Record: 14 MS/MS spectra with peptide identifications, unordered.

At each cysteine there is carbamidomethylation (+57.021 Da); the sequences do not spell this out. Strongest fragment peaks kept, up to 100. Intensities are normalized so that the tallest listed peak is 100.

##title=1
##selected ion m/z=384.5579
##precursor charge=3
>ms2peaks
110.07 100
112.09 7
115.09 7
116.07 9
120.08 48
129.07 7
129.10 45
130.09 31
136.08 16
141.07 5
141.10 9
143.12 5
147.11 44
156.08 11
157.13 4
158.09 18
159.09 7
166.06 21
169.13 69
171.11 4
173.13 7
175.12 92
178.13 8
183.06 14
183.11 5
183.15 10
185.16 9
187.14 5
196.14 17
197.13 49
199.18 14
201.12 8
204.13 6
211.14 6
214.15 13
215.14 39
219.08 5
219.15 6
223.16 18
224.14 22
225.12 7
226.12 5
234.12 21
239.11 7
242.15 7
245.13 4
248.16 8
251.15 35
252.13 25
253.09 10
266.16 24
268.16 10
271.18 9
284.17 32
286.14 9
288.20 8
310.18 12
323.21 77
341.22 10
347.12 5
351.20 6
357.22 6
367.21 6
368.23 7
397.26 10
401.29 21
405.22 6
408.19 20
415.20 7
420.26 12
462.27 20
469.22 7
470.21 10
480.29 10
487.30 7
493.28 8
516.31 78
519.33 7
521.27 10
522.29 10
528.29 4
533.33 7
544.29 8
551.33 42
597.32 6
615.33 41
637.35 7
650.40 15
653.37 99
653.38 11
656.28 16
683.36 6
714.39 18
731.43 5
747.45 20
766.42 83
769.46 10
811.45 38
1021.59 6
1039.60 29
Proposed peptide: QLVPVAM[+15.9949]IHK, 99%
Peak assignments:
m/z 110.07: imm H
m/z 129.10: y1-H2O
m/z 130.09: y1-NH3
m/z 147.11: y1
m/z 214.15: a2
m/z 224.14: b2-H2O
m/z 225.12: b2-NH3
m/z 242.15: b2
m/z 266.16: y2-H2O
m/z 268.16: internal PVA
m/z 284.17: y2
m/z 323.21: b3-H2O
m/z 341.22: b3
m/z 415.20: internal PVAM[+15.9949]
m/z 420.26: b4-H2O
m/z 469.22: internal AM[+15.9949]IH
m/z 480.29: y4-CH4SO
m/z 519.33: b5-H2O
m/z 528.29: internal PVAM[+15.9949]I
m/z 544.29: y4
m/z 551.33: y5-CH4SO
m/z 615.33: y5
m/z 650.40: y6-CH4SO
m/z 714.39: y6
m/z 747.45: y7-CH4SO
m/z 811.45: y7

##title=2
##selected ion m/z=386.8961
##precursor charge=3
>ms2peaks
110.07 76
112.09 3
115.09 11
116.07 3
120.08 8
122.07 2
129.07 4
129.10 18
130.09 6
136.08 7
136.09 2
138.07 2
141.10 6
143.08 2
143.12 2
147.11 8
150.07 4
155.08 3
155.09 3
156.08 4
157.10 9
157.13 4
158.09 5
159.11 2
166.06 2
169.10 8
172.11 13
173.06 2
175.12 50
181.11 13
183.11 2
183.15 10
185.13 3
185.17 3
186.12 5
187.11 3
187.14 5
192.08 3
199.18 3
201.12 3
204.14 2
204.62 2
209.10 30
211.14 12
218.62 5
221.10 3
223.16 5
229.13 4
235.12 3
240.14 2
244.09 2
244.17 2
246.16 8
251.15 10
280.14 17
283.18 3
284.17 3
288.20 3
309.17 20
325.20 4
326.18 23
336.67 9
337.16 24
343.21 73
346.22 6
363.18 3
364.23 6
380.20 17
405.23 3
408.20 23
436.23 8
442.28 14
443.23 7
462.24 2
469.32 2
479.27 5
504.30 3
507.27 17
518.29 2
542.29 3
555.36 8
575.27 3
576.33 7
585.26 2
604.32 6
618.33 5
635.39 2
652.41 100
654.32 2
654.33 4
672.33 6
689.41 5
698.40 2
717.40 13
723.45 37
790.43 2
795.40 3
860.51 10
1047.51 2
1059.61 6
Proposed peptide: VGAAHAPLVPAR, 99%
Peak assignments:
m/z 110.07: imm H
m/z 112.09: imm R-NH3
m/z 115.09: internal AA-CO
m/z 129.07: internal GA
m/z 129.10: a2
m/z 141.10: internal AP-CO
m/z 143.08: internal AA
m/z 157.10: b2
m/z 158.09: y1-NH3
m/z 169.10: internal AP
m/z 172.11: y3²⁺
m/z 175.12: y1
m/z 181.11: internal AH-CO
m/z 183.15: internal PL-CO
m/z 209.10: internal AH
m/z 211.14: internal PL
m/z 218.62: b5²⁺
m/z 229.13: y2-NH3
m/z 246.16: y2
m/z 280.14: internal AAH
m/z 325.20: y3-H2O
m/z 326.18: y3-NH3
m/z 337.16: internal GAAH
m/z 343.21: y3
m/z 436.23: b5
m/z 442.28: y4
m/z 479.27: a6
m/z 507.27: b6
m/z 555.36: y5
m/z 576.33: a7
m/z 604.32: b7
m/z 635.39: y6-NH3
m/z 652.41: y6
m/z 689.41: a8
m/z 717.40: b8
m/z 723.45: y7
m/z 860.51: y8
m/z 1059.61: y11

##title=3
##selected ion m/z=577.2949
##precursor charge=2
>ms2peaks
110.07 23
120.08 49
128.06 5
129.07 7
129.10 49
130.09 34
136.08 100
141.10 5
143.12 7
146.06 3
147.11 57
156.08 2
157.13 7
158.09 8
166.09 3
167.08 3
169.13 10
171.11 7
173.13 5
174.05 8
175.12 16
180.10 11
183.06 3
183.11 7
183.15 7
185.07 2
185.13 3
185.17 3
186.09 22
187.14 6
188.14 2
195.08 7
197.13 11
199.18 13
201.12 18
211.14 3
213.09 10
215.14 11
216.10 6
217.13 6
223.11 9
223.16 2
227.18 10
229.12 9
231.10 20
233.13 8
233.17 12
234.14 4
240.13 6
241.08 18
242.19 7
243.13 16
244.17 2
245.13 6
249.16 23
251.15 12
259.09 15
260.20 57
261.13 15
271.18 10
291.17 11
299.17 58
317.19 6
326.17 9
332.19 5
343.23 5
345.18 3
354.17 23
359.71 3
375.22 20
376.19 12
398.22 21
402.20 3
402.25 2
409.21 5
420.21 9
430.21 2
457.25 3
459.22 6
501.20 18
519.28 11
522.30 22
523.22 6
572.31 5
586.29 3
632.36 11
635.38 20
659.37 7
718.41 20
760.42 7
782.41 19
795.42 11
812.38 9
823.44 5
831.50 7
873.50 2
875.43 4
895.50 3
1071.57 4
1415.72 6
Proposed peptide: EEIM[+15.9949]LFDLK, 99%
Peak assignments:
m/z 120.08: imm F
m/z 129.10: y1-H2O
m/z 130.09: y1-NH3
m/z 147.11: y1
m/z 231.10: a2
m/z 241.08: b2-H2O
m/z 242.19: y2-H2O
m/z 259.09: b2
m/z 260.20: y2
m/z 354.17: b3-H2O
m/z 375.22: y3
m/z 376.19: internal LFD
m/z 501.20: b4-H2O
m/z 522.30: y4
m/z 523.22: internal M[+15.9949]LFD
m/z 635.38: y5
m/z 718.41: y6-CH4SO
m/z 782.41: y6
m/z 831.50: y7-CH4SO
m/z 895.50: y7

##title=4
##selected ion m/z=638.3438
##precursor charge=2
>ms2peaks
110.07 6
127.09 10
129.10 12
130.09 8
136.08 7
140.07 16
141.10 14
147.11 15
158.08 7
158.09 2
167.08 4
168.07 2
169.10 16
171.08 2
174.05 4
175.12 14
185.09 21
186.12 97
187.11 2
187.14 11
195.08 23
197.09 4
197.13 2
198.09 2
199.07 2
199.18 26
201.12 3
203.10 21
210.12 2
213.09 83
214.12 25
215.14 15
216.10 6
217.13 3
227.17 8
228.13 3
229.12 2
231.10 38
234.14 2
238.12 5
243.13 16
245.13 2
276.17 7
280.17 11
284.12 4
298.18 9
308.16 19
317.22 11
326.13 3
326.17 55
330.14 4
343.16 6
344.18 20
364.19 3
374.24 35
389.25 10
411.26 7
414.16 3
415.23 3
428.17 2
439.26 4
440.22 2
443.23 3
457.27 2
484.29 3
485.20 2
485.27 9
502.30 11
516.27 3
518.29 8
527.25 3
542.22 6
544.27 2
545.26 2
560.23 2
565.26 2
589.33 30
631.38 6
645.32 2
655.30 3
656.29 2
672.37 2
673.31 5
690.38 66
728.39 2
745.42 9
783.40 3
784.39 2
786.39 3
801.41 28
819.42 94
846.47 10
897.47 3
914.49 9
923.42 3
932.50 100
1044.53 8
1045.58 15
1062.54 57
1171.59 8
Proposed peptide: ETIIETSQGGIK, 99%
Peak assignments:
m/z 129.10: y1-H2O
m/z 130.09: y1-NH3
m/z 147.11: y1
m/z 187.14: internal TI-CO
m/z 197.13: internal TI-H2O
m/z 198.09: internal SQ-H2O
m/z 199.18: internal II-CO
m/z 203.10: a2
m/z 213.09: b2-H2O
m/z 215.14: internal TI
m/z 216.10: internal SQ
m/z 227.17: internal II
m/z 228.13: internal GGI
m/z 231.10: b2
m/z 243.13: internal IE
m/z 317.22: y3
m/z 326.17: b3-H2O
m/z 330.14: internal SQGG
m/z 344.18: b3
m/z 374.24: y4
m/z 439.26: b4-H2O
m/z 457.27: b4
m/z 485.27: y5-NH3
m/z 502.30: y5
m/z 589.33: y6
m/z 672.37: y7-H2O
m/z 690.38: y7
m/z 801.41: y8-H2O
m/z 819.42: y8
m/z 914.49: y9-H2O
m/z 932.50: y9

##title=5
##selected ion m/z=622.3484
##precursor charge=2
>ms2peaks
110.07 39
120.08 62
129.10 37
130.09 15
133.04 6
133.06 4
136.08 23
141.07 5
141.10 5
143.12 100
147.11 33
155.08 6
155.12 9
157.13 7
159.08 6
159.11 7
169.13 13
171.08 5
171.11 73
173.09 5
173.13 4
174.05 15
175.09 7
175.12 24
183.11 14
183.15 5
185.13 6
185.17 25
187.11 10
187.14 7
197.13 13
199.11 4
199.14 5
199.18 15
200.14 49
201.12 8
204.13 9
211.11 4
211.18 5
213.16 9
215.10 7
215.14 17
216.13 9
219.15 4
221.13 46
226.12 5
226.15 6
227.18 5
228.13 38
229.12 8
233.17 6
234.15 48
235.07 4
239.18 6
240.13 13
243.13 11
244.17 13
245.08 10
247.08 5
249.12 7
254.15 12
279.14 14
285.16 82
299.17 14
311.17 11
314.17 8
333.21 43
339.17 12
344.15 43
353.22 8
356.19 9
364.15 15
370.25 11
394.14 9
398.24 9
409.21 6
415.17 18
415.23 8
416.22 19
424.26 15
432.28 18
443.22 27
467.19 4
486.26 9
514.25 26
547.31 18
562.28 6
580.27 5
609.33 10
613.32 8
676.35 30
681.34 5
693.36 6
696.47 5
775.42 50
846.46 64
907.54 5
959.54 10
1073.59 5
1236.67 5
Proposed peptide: GLNLAVEDVVSK, 99%
Peak assignments:
m/z 129.10: y1-H2O
m/z 130.09: y1-NH3
m/z 143.12: a2
m/z 147.11: y1
m/z 171.11: b2
m/z 216.13: y2-H2O
m/z 234.15: y2
m/z 285.16: b3
m/z 299.17: internal NLA
m/z 314.17: internal DVV
m/z 333.21: y3
m/z 344.15: internal VED
m/z 370.25: a4
m/z 398.24: b4
m/z 432.28: y4
m/z 443.22: internal VEDV
m/z 547.31: y5
m/z 676.35: y6
m/z 775.42: y7
m/z 846.46: y8
m/z 959.54: y9
m/z 1073.59: y10

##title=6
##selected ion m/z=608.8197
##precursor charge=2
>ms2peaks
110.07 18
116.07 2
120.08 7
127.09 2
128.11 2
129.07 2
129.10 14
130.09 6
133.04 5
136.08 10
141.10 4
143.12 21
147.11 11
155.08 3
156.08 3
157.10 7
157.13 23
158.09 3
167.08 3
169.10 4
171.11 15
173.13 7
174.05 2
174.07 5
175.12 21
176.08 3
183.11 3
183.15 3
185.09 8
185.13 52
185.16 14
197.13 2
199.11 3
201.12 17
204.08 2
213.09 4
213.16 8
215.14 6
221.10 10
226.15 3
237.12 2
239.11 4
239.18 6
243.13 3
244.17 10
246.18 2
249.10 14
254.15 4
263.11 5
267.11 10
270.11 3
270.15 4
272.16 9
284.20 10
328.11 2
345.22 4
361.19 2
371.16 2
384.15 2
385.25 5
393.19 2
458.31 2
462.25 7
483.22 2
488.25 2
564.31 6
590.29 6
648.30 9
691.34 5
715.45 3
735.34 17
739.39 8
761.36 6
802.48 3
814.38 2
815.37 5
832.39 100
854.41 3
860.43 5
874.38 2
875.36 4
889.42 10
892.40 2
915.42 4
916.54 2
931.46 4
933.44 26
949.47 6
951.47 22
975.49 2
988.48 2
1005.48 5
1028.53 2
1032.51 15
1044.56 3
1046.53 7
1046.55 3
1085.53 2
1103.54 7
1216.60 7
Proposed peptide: IAVTPSGETWR, 99%
Peak assignments:
m/z 143.12: internal AV-CO
m/z 157.10: internal PS-CO
m/z 157.13: a2
m/z 158.09: y1-NH3
m/z 167.08: internal PS-H2O
m/z 171.11: internal AV
m/z 173.13: internal VT-CO
m/z 175.12: y1
m/z 183.11: internal VT-H2O
m/z 185.09: internal PS
m/z 185.13: b2
m/z 199.11: internal TP
m/z 201.12: internal VT
m/z 254.15: internal AVT-H2O
m/z 272.16: internal AVT
m/z 284.20: b3
m/z 371.16: internal PSGE
m/z 385.25: b4
m/z 462.25: y3
m/z 648.30: y5
m/z 735.34: y6
m/z 814.38: y7-H2O
m/z 815.37: y7-NH3
m/z 832.39: y7
m/z 915.42: y8-H2O
m/z 933.44: y8
m/z 1032.51: y9
m/z 1103.54: y10

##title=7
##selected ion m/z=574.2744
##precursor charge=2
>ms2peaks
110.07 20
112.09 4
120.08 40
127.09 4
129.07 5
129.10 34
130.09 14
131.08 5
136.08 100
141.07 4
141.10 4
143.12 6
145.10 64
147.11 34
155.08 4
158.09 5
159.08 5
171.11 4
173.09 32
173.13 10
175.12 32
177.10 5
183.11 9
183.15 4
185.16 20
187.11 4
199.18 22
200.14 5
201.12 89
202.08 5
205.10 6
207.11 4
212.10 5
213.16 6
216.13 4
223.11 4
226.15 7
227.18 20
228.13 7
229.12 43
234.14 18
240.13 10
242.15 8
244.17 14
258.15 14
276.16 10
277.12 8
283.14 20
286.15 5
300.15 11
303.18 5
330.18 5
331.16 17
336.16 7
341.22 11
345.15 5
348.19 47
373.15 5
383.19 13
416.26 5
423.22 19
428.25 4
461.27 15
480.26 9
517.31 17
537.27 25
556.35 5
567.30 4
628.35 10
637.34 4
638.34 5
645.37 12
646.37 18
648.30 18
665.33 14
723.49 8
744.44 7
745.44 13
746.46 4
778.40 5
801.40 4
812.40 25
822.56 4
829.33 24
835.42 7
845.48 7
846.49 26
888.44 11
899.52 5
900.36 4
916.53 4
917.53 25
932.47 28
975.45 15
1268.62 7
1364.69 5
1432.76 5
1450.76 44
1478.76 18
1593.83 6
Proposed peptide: TAYFQGGFEK, 99%
Peak assignments:
m/z 120.08: imm F
m/z 129.10: y1-H2O
m/z 130.09: y1-NH3
m/z 136.08: imm Y
m/z 145.10: a2
m/z 147.11: y1
m/z 155.08: b2-H2O
m/z 173.09: b2
m/z 258.15: y2-H2O
m/z 276.16: y2
m/z 336.16: b3
m/z 423.22: y3
m/z 537.27: y5
m/z 648.30: y6-NH3
m/z 665.33: y6
m/z 812.40: y7
m/z 975.45: y8

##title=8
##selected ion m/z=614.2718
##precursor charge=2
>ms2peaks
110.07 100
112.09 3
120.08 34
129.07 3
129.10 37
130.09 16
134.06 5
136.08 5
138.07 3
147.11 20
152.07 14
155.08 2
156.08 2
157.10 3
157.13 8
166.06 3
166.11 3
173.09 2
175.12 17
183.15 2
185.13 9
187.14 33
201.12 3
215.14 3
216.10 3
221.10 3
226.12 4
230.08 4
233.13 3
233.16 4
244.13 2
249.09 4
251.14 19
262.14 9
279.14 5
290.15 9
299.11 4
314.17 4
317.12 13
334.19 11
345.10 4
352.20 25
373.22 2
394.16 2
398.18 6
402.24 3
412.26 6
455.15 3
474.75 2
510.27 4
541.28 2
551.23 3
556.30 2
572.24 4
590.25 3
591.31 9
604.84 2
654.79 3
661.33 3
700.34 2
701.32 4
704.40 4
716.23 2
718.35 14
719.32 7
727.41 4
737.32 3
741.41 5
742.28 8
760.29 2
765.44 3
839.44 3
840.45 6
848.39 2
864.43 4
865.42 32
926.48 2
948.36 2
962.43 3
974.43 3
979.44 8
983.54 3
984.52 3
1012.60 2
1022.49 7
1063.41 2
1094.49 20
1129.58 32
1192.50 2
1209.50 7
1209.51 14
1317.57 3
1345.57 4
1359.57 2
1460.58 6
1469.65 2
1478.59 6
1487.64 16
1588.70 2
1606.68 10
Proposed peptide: M[+15.9949]TDCLSNGSVK, 90%
Peak assignments:
m/z 129.10: y1-H2O
m/z 130.09: y1-NH3
m/z 147.11: y1
m/z 221.10: a2
m/z 244.13: y5-NH3²⁺
m/z 249.09: b2
m/z 591.31: y6
m/z 704.40: y7
m/z 864.43: y8
m/z 962.43: y9-NH3
m/z 979.44: y9
m/z 1063.41: b10-H2O

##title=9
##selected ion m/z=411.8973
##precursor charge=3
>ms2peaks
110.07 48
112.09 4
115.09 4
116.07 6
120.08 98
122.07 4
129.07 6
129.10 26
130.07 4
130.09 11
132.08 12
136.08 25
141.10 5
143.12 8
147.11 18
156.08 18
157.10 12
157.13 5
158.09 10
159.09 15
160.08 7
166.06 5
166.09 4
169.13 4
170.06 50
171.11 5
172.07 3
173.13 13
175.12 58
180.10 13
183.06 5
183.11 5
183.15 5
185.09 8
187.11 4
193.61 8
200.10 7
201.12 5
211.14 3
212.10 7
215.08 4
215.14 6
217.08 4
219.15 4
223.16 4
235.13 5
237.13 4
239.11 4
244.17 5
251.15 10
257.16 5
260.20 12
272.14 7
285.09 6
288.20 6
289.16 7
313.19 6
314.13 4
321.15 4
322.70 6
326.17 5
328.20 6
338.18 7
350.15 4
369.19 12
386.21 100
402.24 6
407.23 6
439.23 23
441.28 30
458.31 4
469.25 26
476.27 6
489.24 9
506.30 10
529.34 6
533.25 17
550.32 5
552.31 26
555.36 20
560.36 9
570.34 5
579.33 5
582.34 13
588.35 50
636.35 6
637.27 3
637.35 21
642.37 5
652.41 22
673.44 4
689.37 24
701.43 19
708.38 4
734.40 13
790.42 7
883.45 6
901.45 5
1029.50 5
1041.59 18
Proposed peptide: KGAALFLM[+15.9949]PNR, 99%
Peak assignments:
m/z 112.09: imm R-NH3
m/z 120.08: b3-H2O²⁺
m/z 158.09: y1-NH3
m/z 175.12: y1
m/z 193.61: y3²⁺
m/z 200.10: internal GAA
m/z 257.16: b3
m/z 272.14: y2-NH3
m/z 289.16: y2
m/z 313.19: internal GAAL
m/z 328.20: b4
m/z 369.19: y3-NH3
m/z 386.21: y3
m/z 441.28: b5
m/z 469.25: y4-CH4SO
m/z 533.25: y4
m/z 560.36: a6
m/z 570.34: b6-H2O
m/z 582.34: y5-CH4SO
m/z 588.35: b6
m/z 673.44: a7
m/z 701.43: b7
m/z 1041.59: y10-CH4SO

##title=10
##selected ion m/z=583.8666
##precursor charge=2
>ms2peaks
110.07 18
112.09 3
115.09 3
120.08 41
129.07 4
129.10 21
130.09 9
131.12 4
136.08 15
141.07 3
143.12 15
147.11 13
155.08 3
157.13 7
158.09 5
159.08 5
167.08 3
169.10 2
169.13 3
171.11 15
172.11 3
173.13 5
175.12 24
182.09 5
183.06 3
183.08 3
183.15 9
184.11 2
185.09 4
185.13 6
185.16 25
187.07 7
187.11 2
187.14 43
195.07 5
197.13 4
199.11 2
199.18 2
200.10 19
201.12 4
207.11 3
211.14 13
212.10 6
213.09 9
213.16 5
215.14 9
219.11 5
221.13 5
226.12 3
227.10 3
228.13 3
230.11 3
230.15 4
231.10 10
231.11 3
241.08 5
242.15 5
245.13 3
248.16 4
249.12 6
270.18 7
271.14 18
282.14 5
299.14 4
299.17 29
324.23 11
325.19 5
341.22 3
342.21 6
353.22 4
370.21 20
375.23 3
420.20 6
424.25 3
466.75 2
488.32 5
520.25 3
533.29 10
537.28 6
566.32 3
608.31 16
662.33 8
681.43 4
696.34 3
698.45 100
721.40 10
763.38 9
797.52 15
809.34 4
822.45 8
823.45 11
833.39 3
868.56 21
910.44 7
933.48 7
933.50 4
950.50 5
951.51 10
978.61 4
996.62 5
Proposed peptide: VAQAVPIIISR, 99%
Peak assignments:
m/z 112.09: imm R-NH3
m/z 143.12: a2
m/z 158.09: y1-NH3
m/z 171.11: b2
m/z 175.12: y1
m/z 245.13: y2-NH3
m/z 271.14: internal AQA
m/z 282.14: b3-NH3
m/z 299.17: b3
m/z 324.23: internal PII
m/z 341.22: y6-NH3²⁺
m/z 342.21: a4
m/z 370.21: b4
m/z 375.23: y3
m/z 488.32: y4
m/z 681.43: y6-NH3
m/z 698.45: y6
m/z 797.52: y7
m/z 868.56: y8
m/z 978.61: y9-H2O
m/z 996.62: y9

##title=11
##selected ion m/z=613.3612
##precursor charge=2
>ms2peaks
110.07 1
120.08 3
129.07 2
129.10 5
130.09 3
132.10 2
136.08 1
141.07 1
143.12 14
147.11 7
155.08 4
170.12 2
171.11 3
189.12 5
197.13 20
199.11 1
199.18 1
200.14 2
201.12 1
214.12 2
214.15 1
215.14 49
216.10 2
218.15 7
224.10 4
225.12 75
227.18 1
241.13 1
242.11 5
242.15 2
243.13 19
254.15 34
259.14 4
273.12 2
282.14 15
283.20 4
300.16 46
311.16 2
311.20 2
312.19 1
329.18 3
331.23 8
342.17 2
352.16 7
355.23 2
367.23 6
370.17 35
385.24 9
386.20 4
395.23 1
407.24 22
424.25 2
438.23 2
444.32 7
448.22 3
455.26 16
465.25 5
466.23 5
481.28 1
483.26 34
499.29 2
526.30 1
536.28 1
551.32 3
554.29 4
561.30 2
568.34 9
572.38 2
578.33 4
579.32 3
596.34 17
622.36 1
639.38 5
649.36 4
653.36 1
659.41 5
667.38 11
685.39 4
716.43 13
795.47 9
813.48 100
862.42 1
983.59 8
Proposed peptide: ELGLPGSQILAK, 99%
Peak assignments:
m/z 129.10: y1-H2O
m/z 130.09: y1-NH3
m/z 143.12: internal LG-CO
m/z 147.11: y1
m/z 155.08: internal PG
m/z 171.11: internal LG
m/z 199.18: internal IL-CO
m/z 200.14: y2-H2O
m/z 201.12: y2-NH3
m/z 214.15: internal QI-CO
m/z 215.14: a2
m/z 216.10: internal SQ
m/z 218.15: y2
m/z 224.10: internal PGS-H2O
m/z 225.12: b2-H2O
m/z 227.18: internal IL
m/z 242.11: internal PGS
m/z 242.15: internal QI
m/z 243.13: b2
m/z 273.12: internal GSQ
m/z 282.14: b3-H2O
m/z 300.16: b3
m/z 329.18: internal SQI
m/z 331.23: y3
m/z 355.23: internal QIL
m/z 370.17: internal PGSQ
m/z 395.23: b4-H2O
m/z 407.24: y8²⁺
m/z 444.32: y4
m/z 483.26: internal PGSQI
m/z 572.38: y5
m/z 596.34: internal PGSQIL
m/z 659.41: y6
m/z 716.43: y7
m/z 795.47: y8-H2O
m/z 813.48: y8
m/z 983.59: y10

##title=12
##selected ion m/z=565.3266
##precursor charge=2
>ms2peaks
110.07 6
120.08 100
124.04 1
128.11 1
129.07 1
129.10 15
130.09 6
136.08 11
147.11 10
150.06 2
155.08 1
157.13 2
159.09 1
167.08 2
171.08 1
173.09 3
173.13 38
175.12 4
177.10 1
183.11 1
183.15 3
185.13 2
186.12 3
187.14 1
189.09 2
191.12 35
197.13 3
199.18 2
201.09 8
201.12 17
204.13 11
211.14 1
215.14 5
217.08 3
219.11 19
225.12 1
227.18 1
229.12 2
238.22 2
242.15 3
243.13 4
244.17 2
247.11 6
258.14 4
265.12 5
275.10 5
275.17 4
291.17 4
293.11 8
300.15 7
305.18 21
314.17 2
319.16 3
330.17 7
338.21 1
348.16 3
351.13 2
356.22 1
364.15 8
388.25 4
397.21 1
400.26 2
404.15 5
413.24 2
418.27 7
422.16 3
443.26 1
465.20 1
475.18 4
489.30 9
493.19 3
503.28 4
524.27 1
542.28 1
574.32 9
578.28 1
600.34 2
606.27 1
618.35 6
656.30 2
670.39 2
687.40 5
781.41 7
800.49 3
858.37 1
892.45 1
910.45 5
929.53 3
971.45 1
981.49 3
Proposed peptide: SLELIADLQK, 99%
Peak assignments:
m/z 129.10: y1-H2O
m/z 130.09: y1-NH3
m/z 147.11: y1
m/z 173.13: a2
m/z 183.11: b2-H2O
m/z 201.12: b2
m/z 258.14: y2-NH3
m/z 275.17: y2
m/z 300.15: internal IAD
m/z 330.17: b3
m/z 338.21: internal LEL-H2O
m/z 356.22: internal LEL
m/z 388.25: y3
m/z 413.24: internal LIAD
m/z 503.28: y4
m/z 574.32: y5
m/z 687.40: y6
m/z 800.49: y7
m/z 929.53: y8

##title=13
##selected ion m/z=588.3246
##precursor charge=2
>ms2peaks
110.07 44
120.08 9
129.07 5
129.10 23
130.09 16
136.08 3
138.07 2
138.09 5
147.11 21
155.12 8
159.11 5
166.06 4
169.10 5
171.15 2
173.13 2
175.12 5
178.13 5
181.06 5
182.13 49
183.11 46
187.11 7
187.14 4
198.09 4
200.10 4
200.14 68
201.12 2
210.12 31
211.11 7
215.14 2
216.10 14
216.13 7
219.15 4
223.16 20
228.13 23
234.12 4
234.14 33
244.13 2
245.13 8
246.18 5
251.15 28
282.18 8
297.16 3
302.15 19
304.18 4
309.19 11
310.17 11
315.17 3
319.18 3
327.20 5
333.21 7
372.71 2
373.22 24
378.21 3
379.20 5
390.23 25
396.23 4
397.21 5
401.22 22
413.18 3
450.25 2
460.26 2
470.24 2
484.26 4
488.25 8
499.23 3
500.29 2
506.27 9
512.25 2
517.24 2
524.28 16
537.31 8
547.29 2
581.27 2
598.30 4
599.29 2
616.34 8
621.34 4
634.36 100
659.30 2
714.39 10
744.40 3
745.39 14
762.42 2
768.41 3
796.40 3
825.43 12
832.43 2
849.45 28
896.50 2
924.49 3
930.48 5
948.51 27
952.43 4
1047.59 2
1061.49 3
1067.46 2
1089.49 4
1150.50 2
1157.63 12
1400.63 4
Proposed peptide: QVVSQPFGVSK, 99%
Peak assignments:
m/z 120.08: imm F
m/z 129.10: y1-H2O
m/z 130.09: y1-NH3
m/z 147.11: y1
m/z 159.11: internal VS-CO
m/z 169.10: internal VS-H2O
m/z 187.11: internal VS
m/z 198.09: internal SQ-H2O
m/z 200.14: a2
m/z 210.12: b2-H2O
m/z 211.11: b2-NH3
m/z 216.10: internal SQ
m/z 216.13: y2-H2O
m/z 228.13: b2
m/z 234.14: y2
m/z 244.13: internal GVS
m/z 245.13: internal PF
m/z 297.16: internal VSQ-H2O
m/z 302.15: internal PFG
m/z 309.19: b3-H2O
m/z 310.17: b3-NH3
m/z 315.17: internal VSQ
m/z 327.20: b3
m/z 333.21: y3
m/z 372.71: y7-H2O²⁺
m/z 390.23: y4
m/z 396.23: b4-H2O
m/z 397.21: b4-NH3
m/z 401.22: internal PFGV
m/z 488.25: internal PFGVS
m/z 524.28: b5-H2O
m/z 537.31: y5
m/z 621.34: b6-H2O
m/z 634.36: y6
m/z 744.40: y7-H2O
m/z 745.39: y7-NH3
m/z 762.42: y7
m/z 768.41: b7-H2O
m/z 825.43: b8-H2O
m/z 832.43: y8-NH3
m/z 849.45: y8
m/z 924.49: b9-H2O
m/z 948.51: y9
m/z 1047.59: y10

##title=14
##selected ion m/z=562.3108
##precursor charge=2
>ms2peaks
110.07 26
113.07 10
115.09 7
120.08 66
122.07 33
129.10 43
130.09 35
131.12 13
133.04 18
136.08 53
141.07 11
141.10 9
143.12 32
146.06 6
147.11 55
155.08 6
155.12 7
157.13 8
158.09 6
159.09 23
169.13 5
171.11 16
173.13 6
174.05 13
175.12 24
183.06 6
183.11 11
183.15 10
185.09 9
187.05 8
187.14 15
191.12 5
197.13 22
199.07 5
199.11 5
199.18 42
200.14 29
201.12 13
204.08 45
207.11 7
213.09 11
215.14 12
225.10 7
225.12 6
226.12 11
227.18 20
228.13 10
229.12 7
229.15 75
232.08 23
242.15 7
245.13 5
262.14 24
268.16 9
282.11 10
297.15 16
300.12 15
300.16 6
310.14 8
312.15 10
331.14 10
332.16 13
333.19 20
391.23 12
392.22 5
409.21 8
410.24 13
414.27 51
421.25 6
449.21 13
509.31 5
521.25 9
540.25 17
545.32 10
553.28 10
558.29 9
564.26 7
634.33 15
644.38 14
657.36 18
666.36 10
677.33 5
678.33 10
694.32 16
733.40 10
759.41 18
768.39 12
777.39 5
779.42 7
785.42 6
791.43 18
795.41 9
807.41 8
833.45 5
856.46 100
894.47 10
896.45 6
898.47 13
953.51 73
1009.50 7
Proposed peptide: GIPPDVMPGIK, 99%
Peak assignments:
m/z 129.10: y1-H2O
m/z 130.09: y1-NH3
m/z 143.12: a2
m/z 147.11: y1
m/z 171.11: b2
m/z 268.16: b3
m/z 310.14: internal PPD
m/z 312.15: internal PDV
m/z 409.21: internal PPDV
m/z 414.27: y4
m/z 540.25: internal PPDVM
m/z 545.32: y5
m/z 644.38: y6
m/z 759.41: y7
m/z 779.42: a8
m/z 807.41: b8
m/z 856.46: y8
m/z 953.51: y9

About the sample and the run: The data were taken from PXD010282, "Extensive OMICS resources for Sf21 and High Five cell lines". The study covers Spodoptera frugiperda and Trichoplusia ni. enzyme=trypsin. Processing: isotope clusters collapsed and converted to charge 1; other peaks left as measured.